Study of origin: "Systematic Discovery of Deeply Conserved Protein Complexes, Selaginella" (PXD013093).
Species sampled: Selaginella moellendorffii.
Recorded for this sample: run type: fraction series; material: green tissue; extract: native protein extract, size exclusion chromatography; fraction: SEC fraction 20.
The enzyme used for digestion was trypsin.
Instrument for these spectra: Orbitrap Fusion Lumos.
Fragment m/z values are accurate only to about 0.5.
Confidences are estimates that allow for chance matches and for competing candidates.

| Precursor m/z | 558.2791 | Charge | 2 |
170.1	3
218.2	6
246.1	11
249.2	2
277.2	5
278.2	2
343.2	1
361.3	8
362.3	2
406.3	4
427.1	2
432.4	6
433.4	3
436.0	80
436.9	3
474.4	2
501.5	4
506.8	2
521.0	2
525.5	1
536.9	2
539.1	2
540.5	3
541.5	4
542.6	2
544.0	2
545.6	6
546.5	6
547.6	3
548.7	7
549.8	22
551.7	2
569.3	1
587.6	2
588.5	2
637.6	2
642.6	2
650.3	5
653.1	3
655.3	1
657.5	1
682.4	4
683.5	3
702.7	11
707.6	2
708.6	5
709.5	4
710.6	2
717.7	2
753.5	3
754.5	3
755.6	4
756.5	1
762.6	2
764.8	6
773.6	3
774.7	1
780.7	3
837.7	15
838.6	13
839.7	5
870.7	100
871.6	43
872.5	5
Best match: NMPGELLGER
Reliability: highly likely
Competing matches: -
Modifications: none
Chemical formula: C46H78N14O16S
Calculated mass: 1114.5441 Da
Error: -0.4 ppm
Explained intensity: 54%
Bonds covered: 3 of 9
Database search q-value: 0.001
Matched peaks: 361.3 y_3; 773.6 y_7; 870.7 y_8; 436.0 y_8++; 246.1 b_2; 218.2 a_2; 362.3 y_3 isotope; 774.7 y_7 isotope; 871.6 y_8 isotope